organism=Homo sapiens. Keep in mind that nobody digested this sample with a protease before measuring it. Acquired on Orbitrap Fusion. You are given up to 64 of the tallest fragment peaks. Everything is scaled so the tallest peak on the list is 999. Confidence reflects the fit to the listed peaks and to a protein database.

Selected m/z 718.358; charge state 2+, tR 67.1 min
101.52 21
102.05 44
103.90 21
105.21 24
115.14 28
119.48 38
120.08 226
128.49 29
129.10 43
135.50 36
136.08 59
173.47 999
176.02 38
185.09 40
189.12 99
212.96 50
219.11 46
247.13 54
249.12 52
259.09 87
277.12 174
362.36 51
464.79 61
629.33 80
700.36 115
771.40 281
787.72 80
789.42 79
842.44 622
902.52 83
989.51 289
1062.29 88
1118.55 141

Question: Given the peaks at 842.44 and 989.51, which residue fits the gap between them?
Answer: The residue mass of phenylalanine (F) is 147.07, which matches the gap of 147.07.

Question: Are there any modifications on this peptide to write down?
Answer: No, there is none to report.

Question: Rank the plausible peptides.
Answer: KDATNVAAAFEEAV, probability 99%

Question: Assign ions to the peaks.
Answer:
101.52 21 unassigned
102.05 44 immonium E
103.90 21 unassigned
105.21 24 unassigned
115.14 28 unassigned
119.48 38 unassigned
120.08 226 immonium F
128.49 29 unassigned
129.10 43 unassigned
135.50 36 unassigned
136.08 59 unassigned
173.47 999 unassigned
176.02 38 unassigned
185.09 40 unassigned
189.12 99 y2+
212.96 50 unassigned
219.11 46 internal-AF
247.13 54 unassigned
249.12 52 internal-FE-CO
259.09 87 internal-EE
277.12 174 internal-FE
362.36 51 unassigned
464.79 61 unassigned
629.33 80 b6+
700.36 115 b7+
771.40 281 b8+
787.72 80 unassigned
789.42 79 unassigned
842.44 622 b9+
902.52 83 unassigned
989.51 289 b10+
1062.29 88 unassigned
1118.55 141 b11+

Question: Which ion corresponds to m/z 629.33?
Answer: The ion b6+ gives the peak at m/z 629.33; it corresponds to the first 6 residues (KDATNV), charge 1+.

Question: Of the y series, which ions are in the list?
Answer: y2.